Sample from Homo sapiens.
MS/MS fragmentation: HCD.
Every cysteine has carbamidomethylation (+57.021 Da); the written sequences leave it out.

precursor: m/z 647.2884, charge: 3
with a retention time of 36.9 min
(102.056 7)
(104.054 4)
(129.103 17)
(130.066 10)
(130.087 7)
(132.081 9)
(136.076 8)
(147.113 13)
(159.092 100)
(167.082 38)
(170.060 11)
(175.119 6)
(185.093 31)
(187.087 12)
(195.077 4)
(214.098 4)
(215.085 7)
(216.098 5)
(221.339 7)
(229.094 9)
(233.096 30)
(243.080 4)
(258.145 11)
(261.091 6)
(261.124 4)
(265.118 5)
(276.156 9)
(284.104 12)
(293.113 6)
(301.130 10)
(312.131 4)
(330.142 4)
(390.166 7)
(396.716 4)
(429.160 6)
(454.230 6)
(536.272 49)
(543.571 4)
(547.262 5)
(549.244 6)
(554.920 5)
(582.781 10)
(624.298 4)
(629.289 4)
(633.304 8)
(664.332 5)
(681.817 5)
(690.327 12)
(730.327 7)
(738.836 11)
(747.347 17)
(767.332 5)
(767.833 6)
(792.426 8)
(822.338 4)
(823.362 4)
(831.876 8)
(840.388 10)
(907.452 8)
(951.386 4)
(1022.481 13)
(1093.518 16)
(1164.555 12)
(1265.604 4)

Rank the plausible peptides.
EMWNNTAADDKQPYEK [high, 99%]

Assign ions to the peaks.
159.092 imm. W, 536.272 y4+, 233.096 a2+, 129.103 y1-H2O+, 747.347 y13++, 1093.518 y9+, 147.113 y1+, 1022.481 y8+, 1164.555 y10+, 690.327 y12++, 738.836 y13-NH3++, 258.145 y2-H2O+, 582.781 y10++, 301.130 internal WN, 840.388 y14++, 229.094 internal NN, 276.156 y2+, 907.452 y7+, 633.304 y11++, 831.876 y14-NH3++, 136.076 imm. Y, 792.426 y6+, 130.087 y1-NH3+, 102.056 a1+, 390.166 internal PYE, 429.160 b3-H2O+, 261.091 b2+, 454.230 y7++, 293.113 internal YE, 216.098 internal NT, 664.332 y5+, 547.262 y9++, 681.817 y12-NH3++, 265.118 internal YE-CO, 312.131 internal NNT-H2O, 104.054 imm. M, 243.080 b2-H2O+, 261.124 internal PY, 624.298 y11-H2O++, 1265.604 y11+, 330.142 internal NNT, 396.716 y6++

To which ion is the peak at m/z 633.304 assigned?
It is y11++ at m/z 633.304: the last 11 residues (TAADDKQPYEK), charge 2+.